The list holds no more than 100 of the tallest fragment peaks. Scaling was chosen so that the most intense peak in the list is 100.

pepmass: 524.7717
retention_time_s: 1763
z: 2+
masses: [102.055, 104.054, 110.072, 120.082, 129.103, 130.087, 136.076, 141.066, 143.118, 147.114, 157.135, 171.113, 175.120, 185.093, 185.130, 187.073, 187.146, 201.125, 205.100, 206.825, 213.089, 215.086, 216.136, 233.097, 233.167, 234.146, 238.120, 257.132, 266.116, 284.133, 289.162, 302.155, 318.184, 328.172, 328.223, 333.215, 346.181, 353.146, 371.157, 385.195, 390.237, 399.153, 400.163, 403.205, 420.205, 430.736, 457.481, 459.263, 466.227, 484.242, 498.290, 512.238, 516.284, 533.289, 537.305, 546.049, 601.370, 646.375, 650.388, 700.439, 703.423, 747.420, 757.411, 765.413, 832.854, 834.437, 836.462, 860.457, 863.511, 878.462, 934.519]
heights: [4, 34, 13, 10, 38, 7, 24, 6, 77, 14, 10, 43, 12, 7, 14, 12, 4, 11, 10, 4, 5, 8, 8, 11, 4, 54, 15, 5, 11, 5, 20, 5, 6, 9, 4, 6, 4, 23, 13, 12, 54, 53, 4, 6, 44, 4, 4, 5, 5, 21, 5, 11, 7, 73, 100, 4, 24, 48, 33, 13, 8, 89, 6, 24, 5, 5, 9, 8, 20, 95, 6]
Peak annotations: 120.082 (imm F), 129.103 (y1-H2O), 130.087 (y1-NH3), 147.114 (y1), 185.093 (a2), 213.089 (b2), 216.136 (y2-H2O), 234.146 (y2), 266.116 (b3-H2O), 318.184 (IFG internal), 333.215 (y3), 371.157 (a4), 390.237 (y4), 399.153 (b4), 484.242 (a5), 512.238 (b5), 537.305 (y5), 650.388 (y6), 765.413 (y7), 836.462 (y8)
Shortlist: {"(-17.03)-QTADIFGVSK": 0.99}
Modified residues: cyclisation to pyroglutamate on the N-terminus; Matched intensity: 35%; Bond coverage: 8 of 9; Source protein: Sporulation transcriptional regulator SpoIIID (DEACI_0347, A0A8S0X326); Position in protein: 25-34
Likely also present: AVMTLLMGGR (2+, m/z 524.79): 171.113 (b2), 175.120 (y1), 289.162 (y3), 302.155 (b3), 403.205 (b4), 420.205 (y4), 516.284 (b5), 533.289 (y5), 646.375 (y6), 747.420 (y7), 878.462 (y8)

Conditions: Organism: Acididesulfobacillus acetoxydans. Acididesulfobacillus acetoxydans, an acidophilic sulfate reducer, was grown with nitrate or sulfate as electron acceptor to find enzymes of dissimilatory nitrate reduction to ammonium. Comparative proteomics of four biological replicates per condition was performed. Conditions of this sample: strain: DSM 29876; material: cells; medium: anoxic basal medium with glycerol and yeast extract; time: mid-exponential phase; treatment: nitrate as electron acceptor (20 mM nitrate). Proteins were digested with trypsin. Instrument: Orbitrap Exploris 480, HCD.